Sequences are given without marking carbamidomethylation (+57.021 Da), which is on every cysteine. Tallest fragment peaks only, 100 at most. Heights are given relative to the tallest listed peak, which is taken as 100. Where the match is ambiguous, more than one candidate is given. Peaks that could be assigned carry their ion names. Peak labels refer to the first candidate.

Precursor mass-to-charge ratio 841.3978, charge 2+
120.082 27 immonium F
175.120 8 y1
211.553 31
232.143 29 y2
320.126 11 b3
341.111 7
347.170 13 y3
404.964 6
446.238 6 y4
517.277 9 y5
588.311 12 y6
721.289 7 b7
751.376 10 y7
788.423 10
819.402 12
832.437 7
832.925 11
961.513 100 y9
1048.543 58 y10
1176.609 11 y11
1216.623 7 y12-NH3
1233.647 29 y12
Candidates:
1) FGDEGQSPLYAAVDGR [99%]
Modifications: none; Formula: C73H108N20O26; Calculated mass: 1680.7744 Da; Error: +4.0 ppm; Explained intensity: 80%; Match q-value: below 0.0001; From protein: P-type Cu(+) transporter (BruAb1_0215, Q57FG0); Position in protein: 549-564; Protein's organism: Brucella abortus; Observed mass: 1680.781 Da; Order not fixed by the main ion series: F1-D3, P8-L9

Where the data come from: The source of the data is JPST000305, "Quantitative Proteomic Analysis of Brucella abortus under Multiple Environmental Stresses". The origin of the sample is Brucella abortus. Sample conditions: strain: 104-M; material: cells. The digesting enzyme was trypsin. Source instrument: Q Exactive.